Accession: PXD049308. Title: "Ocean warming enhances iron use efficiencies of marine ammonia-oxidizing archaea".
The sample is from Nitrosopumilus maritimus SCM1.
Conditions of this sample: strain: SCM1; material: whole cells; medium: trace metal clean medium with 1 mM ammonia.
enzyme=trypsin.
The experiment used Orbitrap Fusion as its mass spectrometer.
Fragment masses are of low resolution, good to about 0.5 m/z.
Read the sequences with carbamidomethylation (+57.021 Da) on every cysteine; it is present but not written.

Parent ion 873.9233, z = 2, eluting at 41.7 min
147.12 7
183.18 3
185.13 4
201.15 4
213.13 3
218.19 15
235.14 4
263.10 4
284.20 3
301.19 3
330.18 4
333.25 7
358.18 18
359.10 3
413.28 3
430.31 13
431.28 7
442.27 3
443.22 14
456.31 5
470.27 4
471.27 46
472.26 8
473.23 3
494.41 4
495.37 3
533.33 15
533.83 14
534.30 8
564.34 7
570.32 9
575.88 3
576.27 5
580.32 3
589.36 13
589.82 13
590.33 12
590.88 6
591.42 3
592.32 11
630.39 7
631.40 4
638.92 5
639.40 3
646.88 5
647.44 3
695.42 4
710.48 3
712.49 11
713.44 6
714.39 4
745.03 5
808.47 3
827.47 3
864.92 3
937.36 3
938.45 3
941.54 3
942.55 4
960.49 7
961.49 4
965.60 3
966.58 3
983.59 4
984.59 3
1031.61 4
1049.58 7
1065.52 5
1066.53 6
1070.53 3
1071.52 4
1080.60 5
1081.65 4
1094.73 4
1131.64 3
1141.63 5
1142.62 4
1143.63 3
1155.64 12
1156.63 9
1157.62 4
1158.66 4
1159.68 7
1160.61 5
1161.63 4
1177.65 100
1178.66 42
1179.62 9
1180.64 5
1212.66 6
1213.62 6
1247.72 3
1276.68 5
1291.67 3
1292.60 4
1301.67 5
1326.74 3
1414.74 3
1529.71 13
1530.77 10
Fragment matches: 147.12: y_1 +K, 218.19: y_2 +A, 1049.58: y_9, 1177.65: y_10 +K, 589.36: y_10^2+, 570.32: b_6, 941.54: b_9 +KNE, 1529.71: b_14, 201.15: y_2-NH3, 471.27: b_9^2+ or a_5, 1178.66: y_10 13C, 1530.77: b_14 13C
Peptide matches:
1. QPSVSAKNEGIEECAK (confidence 0.70)
2. anything else (confidence 0.30)